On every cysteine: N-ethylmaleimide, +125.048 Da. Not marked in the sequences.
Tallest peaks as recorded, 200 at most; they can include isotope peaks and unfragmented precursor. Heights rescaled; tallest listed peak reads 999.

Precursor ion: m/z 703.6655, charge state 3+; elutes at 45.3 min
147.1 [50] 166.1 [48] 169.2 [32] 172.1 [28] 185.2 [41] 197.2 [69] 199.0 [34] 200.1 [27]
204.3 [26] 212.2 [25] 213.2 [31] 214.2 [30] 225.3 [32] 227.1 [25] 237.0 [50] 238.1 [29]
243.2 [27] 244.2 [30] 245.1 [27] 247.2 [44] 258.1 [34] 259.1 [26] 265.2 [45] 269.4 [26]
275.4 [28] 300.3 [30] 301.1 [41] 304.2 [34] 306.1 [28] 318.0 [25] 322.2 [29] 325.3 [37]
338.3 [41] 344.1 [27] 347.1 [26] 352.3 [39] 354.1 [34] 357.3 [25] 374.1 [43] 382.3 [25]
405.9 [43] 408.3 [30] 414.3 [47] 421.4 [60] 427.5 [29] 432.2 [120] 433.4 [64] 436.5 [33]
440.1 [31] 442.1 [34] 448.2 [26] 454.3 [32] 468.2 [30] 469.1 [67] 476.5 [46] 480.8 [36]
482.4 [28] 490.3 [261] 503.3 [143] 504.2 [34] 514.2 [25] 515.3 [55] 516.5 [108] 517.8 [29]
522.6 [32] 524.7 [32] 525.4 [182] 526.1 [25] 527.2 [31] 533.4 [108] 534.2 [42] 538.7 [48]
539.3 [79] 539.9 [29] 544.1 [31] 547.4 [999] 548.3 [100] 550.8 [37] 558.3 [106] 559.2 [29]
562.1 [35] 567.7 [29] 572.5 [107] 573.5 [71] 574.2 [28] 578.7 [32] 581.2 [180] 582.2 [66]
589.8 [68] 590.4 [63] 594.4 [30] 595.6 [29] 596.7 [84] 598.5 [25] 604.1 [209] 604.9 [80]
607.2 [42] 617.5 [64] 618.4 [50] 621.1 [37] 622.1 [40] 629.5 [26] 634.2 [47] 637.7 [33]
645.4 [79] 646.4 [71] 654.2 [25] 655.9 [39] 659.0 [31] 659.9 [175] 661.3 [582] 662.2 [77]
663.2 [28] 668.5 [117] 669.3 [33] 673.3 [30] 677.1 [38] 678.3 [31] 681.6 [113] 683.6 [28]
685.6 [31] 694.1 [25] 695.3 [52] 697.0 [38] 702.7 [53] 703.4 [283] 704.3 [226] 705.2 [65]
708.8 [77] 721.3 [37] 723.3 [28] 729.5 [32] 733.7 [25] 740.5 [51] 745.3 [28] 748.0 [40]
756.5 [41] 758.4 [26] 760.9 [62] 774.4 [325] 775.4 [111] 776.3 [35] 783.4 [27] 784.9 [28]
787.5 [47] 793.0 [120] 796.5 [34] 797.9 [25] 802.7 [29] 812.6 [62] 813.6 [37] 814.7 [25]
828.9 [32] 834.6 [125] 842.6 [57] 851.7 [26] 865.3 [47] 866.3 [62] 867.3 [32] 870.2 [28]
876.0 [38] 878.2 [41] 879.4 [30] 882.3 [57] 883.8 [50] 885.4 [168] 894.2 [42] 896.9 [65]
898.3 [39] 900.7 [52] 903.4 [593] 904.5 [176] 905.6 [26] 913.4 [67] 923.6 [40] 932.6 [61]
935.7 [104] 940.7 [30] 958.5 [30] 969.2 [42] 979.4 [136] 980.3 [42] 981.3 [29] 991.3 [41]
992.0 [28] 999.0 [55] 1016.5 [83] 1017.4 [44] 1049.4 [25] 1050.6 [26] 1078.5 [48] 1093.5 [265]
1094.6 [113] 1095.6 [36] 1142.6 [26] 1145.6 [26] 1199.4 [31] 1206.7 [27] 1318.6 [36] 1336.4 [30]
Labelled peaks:
ion	m/z
y1 +K	147.1
y3 +CG	432.2
y4 +A	503.3
y6 +GT	661.3
y7 +L	774.4
y8 +E	903.4
y9 +I	1016.5
b2 +[Delta:H(2)C(2)]-TG	185.2
b5 +VHH	558.3
b6 +Y	721.3
b8 +SG	865.3
b9 +N	979.4
b9^2	490.3
b10 +N	1093.5
b10^2	547.4
b11^2 +I	604.1
b12^2 +E	668.5
y8-H2O	885.4
y4 13C	504.2
b5 13C	559.2
y6 13C	662.2
y7 13C	775.4
y8 13C	904.5
b9 13C	980.3
y9 13C	1017.4
b10 13C	1094.6
Best hit: [Delta:H(2)C(2)]-TGVHHYSGNNIELGTACGK, fair
Precursor neutral mass: 2107.975 Da

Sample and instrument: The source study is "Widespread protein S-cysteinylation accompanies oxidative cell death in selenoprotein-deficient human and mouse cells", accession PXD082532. Species listed for the study: Homo sapiens and Mus musculus. Sample details: extract: in-gel tryptic digest. The sample was digested using trypsin. MS2 spectra: HCD, acquired on Orbitrap Fusion Lumos. Fragment tolerance: 0.5 m/z.